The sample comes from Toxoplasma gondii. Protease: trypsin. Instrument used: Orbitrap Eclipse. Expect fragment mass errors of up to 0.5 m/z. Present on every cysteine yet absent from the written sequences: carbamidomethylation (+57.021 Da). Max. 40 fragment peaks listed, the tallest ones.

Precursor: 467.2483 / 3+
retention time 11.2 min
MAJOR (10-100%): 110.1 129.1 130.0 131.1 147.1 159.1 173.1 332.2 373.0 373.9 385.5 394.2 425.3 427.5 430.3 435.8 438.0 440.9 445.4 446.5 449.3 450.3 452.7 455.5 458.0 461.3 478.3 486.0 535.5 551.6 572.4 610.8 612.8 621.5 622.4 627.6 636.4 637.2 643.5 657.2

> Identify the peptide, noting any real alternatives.
#1 SAGDRETTHLGKK	99%

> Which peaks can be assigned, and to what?
147.1 (y1), 332.2 (y3), 445.4 (y4), 535.5 (y9^2), 621.5 (y11^2), 657.2 (y12^2), 159.1 (b2), 478.3 (b9^2), 627.6 (b12^2), 129.1 (y1-18), 131.1 (a2), 461.3 (precursor-18^3), 110.1 (immonium H)